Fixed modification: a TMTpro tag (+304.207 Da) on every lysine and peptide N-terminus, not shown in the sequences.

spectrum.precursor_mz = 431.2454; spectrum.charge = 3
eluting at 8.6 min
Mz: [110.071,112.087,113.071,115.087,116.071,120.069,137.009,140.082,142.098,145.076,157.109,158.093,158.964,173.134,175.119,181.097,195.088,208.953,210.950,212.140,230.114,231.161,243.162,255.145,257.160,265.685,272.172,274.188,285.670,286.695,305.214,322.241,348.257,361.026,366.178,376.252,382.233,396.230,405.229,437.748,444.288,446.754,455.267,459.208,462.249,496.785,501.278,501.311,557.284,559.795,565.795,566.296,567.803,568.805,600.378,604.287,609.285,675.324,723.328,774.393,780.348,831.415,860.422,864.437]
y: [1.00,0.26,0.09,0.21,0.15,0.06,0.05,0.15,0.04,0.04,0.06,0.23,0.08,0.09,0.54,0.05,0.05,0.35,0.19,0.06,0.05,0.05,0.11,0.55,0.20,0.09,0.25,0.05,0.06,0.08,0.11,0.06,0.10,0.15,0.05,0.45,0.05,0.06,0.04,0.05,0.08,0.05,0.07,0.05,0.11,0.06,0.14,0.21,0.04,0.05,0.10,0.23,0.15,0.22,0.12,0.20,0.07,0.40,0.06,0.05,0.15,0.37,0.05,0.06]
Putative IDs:
1. RGVACTQPR | 99%
PTMs: only the fixed ones
Formula: C47[13C]7H95N17[15N]2O15S
Precursor mass error: -0.6 ppm
Matched intensity: 39%
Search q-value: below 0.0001
Protein match: ATP-dependent RNA helicase DHX15 (DHX15, O43143)
Protein's organism: Homo sapiens
Order not shown by the fragments: none
Annotation:
m/z 255.145: y2-17
m/z 175.119: y1
m/z 675.324: y6
m/z 831.415: y8
m/z 112.087: imm. R-17
m/z 272.172: y2
m/z 158.093: y1-17
m/z 501.311: b2-17
m/z 604.287: y5
m/z 501.278: y4
m/z 600.378: b3-17
m/z 305.214: whole tag
m/z 396.230: b5^2+
m/z 157.109: y1-18
m/z 437.748: b6-18^2+
m/z 446.754: b6^2+
m/z 774.393: y7
m/z 231.161: b1^2+

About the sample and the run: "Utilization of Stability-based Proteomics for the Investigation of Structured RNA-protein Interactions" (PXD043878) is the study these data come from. Taxonomy: Homo sapiens. Sample details: strain: LNCaP; material: nuclear lysate. Enzyme: trypsin. Fragment spectra were generated by HCD and measured on Orbitrap Exploris 480.